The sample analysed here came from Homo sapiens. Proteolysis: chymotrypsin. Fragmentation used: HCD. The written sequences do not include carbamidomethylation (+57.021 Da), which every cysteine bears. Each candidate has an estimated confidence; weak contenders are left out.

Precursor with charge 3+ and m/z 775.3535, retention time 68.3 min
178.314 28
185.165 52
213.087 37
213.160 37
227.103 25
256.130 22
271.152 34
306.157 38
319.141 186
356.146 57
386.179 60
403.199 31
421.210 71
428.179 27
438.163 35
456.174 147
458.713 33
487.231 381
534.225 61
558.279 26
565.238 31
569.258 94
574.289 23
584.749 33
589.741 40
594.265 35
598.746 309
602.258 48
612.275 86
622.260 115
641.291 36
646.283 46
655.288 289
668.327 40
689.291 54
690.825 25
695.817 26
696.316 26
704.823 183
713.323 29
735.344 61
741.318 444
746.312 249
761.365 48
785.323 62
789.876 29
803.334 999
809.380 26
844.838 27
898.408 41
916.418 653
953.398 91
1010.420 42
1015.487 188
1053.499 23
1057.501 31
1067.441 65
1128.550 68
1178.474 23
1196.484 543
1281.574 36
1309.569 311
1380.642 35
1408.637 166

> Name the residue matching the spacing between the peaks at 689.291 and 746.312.
The step is 57.021; glycine (G) has residue mass 57.021 and matches it.

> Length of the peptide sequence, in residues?
22 amino acid residues.

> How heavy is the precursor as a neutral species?
In daltons, 2323.039, from (m/z − 1.00728) × 3.

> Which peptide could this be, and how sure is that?
NRDPEEPDGGELVLGGSDPAHY, 99%

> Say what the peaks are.
LV-CO internal 185.165
DP internal 213.087
LV internal 213.160
PE internal 227.103
b2 271.152
PAH internal 306.157
y2 319.141
PEE internal 356.146
b3 386.179
PDGGE internal 456.174
y9++ 458.713
y4 487.231
b10++ 534.225
PDGGEL internal 569.258
b11-H2O++ 589.741
b5-H2O 594.265
b11++ 598.746
y5 602.258
b5 612.275
b12-H2O++ 646.283
b12++ 655.288
y6 689.291
b13-H2O++ 695.817
b13-NH3++ 696.316
b13++ 704.823
a6 713.323
b6 741.318
y7 746.312
b14++ 761.365
y8-H2O 785.323
b15++ 789.876
y8 803.334
b16-H2O++ 809.380
y9-H2O 898.408
y9 916.418
b8 953.398
b9 1010.420
y10 1015.487
b10 1067.441
b11-H2O 1178.474
b11 1196.484
a12 1281.574
b12 1309.569
a13 1380.642
b13 1408.637

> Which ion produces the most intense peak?
m/z 803.334 is identified as y8, representing the last 8 residues (GGSDPAHY), charge 1+.

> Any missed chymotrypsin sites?
The enzyme failed to cut after L12 and L14, giving a count of 2.